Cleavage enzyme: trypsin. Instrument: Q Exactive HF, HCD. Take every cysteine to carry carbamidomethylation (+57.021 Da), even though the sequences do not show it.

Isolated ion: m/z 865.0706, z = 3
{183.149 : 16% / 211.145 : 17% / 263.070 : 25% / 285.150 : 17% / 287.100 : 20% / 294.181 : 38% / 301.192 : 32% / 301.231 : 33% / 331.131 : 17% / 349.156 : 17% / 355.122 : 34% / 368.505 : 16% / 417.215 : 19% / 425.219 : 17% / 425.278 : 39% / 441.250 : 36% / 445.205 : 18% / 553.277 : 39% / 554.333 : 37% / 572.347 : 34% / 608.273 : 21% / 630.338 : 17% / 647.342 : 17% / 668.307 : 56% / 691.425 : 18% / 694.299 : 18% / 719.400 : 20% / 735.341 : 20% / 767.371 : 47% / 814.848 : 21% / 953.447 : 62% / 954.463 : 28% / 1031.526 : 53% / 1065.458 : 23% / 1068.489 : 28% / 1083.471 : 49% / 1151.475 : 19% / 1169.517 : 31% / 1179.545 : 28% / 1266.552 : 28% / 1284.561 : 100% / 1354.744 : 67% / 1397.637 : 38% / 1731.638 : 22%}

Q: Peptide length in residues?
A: Residue count: 22.

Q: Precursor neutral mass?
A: Subtract 1.00728 from the m/z and multiply the result by 3: 2592.190 Da.

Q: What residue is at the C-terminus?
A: It is lysine (K).

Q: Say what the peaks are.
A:
294.18,y2
425.22,y3
553.28,y4
668.31,y5
767.37,y6
953.45,y7
1068.49,y8
1169.52,y9
1284.56,y10
1397.64,y11
349.16,b3
1083.47,b10
1266.55,y10-H2O
445.21,b4-NH3
608.27,b5-NH3
1065.46,b10-H2O
1179.55,b11-NH3

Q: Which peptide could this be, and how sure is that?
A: QYGIYDTAGNLIDTDWVDQMFK (high, 99%)

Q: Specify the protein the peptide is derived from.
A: TonB-dependent receptor, plug (PBR_0181, D8DZX4), residues 279 to 300.

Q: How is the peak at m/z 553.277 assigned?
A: The ion y4 gives the peak at m/z 553.277; it corresponds to the last 4 residues (QMFK), charge 1+.